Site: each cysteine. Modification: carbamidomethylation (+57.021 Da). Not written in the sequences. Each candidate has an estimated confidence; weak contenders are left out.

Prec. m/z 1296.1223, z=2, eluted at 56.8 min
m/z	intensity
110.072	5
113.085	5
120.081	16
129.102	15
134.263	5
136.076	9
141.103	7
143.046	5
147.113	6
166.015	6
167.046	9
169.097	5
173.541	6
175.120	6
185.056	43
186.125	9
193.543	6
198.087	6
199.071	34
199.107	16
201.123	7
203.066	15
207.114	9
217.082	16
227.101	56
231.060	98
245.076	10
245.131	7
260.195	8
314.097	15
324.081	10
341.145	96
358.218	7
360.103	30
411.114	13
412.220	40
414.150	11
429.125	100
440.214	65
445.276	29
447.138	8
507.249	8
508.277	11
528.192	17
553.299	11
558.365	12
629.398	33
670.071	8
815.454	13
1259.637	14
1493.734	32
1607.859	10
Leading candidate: DDESVPENVLSFDDLTADALANLK
Conf.: 0.90
Elemental formula: C111H175N27O44
Calculated monoisotopic mass: 2590.2286 Da
Precursor mass error: +0.5 ppm
Cleavages seen: 11 of 23
Observed mass: 2590.230 Da
Annotated peaks: 120.081 imm F, 129.102 y1-H2O, 147.113 y1, 199.071 int(ES-H2O), 199.107 int(PE-CO), 201.123 int(LS), 203.066 a2, 217.082 int(ES), 227.101 int(PE), 231.060 b2, 245.076 int(DE), 260.195 y2, 341.145 int(PEN), 360.103 b3, 429.125 b4-H2O, 440.214 int(VPEN), 445.276 y4, 447.138 b4, 528.192 b5-H2O, 553.299 int(PENVL), 558.365 y5, 629.398 y6, 815.454 y8, 1259.637 y12, 1493.734 y14

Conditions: Organism of origin: Homo sapiens. Fragmentation mode: HCD.